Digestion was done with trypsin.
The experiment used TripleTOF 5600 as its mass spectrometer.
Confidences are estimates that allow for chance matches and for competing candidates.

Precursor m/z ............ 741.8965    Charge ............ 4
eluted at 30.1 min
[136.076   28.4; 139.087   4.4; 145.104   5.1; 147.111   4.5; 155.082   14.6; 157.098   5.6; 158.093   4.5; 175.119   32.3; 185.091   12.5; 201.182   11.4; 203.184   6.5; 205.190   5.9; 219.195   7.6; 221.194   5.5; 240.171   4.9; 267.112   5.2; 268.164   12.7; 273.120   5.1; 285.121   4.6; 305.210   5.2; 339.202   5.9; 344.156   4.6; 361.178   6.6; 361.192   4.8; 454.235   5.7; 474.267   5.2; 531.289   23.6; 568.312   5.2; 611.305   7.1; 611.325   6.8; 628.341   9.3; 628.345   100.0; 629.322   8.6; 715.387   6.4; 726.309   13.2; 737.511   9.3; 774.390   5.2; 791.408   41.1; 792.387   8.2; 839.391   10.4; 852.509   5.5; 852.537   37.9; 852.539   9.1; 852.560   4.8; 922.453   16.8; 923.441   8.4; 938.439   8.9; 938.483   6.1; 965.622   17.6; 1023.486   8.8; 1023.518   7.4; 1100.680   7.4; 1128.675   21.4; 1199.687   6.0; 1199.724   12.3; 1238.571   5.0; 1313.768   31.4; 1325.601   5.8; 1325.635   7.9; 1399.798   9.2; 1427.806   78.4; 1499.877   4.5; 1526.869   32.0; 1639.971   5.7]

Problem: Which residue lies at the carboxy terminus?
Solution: Residue: arginine (R).

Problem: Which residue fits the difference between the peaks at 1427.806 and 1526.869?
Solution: Gap 99.063: valine (V), residue mass 99.068.

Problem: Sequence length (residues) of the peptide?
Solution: Peptide length = 22 residues.

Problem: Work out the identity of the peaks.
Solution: 175.119 y(1), 361.178 y(3), 474.267 y(4), 531.289 y(5), 628.341 y(6), 791.408 y(7), 922.453 y(8), 1023.486 y(9), 1238.571 y(12), 1325.601 y(13), 737.511 b(1), 852.539 b(2), 965.622 b(3), 1128.675 b(4), 1199.724 b(5), 1313.768 b(6), 1427.806 b(7), 1526.869 b(8), 1639.971 b(9), 158.093 y(1)-NH3, 273.120 y(2)-NH3, 344.156 y(3)-NH3, 611.305 y(6)-NH3, 774.390 y(7)-NH3, 155.082 int. PG, 268.164 int. PGI, 339.202 int. PGIA, 136.076 imm. Y

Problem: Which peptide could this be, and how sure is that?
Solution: [+304.2054]-K[+304.2054]DLYANNVLSGGTTMYPGIADR 99%

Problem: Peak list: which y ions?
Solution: y1, y3, y4, y5, y6, y7, y8, y9, y12 and y13.